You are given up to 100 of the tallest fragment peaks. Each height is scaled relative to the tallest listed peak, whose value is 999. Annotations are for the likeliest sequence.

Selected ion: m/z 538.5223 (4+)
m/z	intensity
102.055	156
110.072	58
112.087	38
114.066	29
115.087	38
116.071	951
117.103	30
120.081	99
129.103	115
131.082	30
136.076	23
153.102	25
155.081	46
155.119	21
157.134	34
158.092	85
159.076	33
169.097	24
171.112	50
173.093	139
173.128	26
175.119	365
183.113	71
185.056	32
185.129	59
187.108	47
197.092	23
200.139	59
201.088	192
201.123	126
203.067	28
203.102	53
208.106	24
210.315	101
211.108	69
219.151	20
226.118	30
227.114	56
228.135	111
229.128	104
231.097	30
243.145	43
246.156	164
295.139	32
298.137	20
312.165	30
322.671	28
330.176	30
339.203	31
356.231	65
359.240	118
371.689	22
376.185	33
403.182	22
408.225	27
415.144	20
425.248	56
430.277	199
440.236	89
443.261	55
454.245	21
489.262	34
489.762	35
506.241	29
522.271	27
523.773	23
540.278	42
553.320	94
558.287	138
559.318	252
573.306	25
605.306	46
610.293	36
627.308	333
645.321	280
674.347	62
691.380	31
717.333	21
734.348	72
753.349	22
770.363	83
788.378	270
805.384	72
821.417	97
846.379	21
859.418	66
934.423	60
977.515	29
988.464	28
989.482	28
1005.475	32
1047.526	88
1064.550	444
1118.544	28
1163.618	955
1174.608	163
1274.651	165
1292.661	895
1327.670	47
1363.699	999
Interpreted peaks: 175.119 y(1) | 246.156 y(2) | 359.240 y(3) | 430.277 y(4) | 559.318 y(5) | 674.347 y(6) | 821.417 y(7) | 977.515 y(8) | 489.262 y(8)^2 | 1064.550 y(9) | 1163.618 y(10) | 1292.661 y(11) | 1363.699 y(12) | 243.145 b(2) | 356.231 b(3) | 443.261 b(4) | 558.287 b(5) | 645.321 b(6) | 788.378 b(7) | 859.418 b(8) | 988.464 b(9) | 158.092 y(1)-NH3 | 229.128 y(2)-NH3 | 1047.526 y(9)-NH3 | 523.773 y(9)-H2O^2 | 573.306 y(10)-H2O^2 | 1274.651 y(11)-H2O | 226.118 b(2)-NH3 | 339.203 b(3)-NH3 | 425.248 b(4)-H2O | 540.278 b(5)-H2O | 627.308 b(6)-H2O | 770.363 b(7)-H2O | 157.134 internal-AI-CO | 169.097 internal-VS-H2O | 173.093 internal-AE-CO | 173.128 internal-IS-CO | 183.113 internal-IS-H2O | 185.056 internal-SD-H2O | 185.129 internal-AI | 187.108 internal-VS | 200.139 internal-NI-CO | 201.088 internal-AE | 201.123 internal-IS | 203.067 internal-SD | 203.102 internal-SE[+14.0157]-CO | 228.135 internal-NI | 231.097 internal-SE[+14.0157] | 403.182 internal-ISDS | 102.055 Imm-E | 112.087 Imm-R-NH3 | 120.081 Imm-F | 489.762 y(8)^2 isotope
Candidate peptides:
1. KNISDSE[+14.0157]AEVSRFDEAIAR	0.90
Modifications: methylation on E7
Elemental formula: C90H147N27O34
Monoisotopic mass: 2150.0604 Da
Precursor error: -0.1 ppm
Intensity explained: 73%
Bond coverage: 17 of 18
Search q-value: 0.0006
Protein: Phosphoenolpyruvate-protein phosphotransferase (ptsI, P08838)
Organism: Bacillus subtilis

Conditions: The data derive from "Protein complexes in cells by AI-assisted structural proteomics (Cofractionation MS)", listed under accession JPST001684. The material is from Bacillus subtilis subsp. subtilis str. 168. Recorded for this sample: strain: 168. Proteolysis: trypsin. The instrument in this experiment was Q Exactive.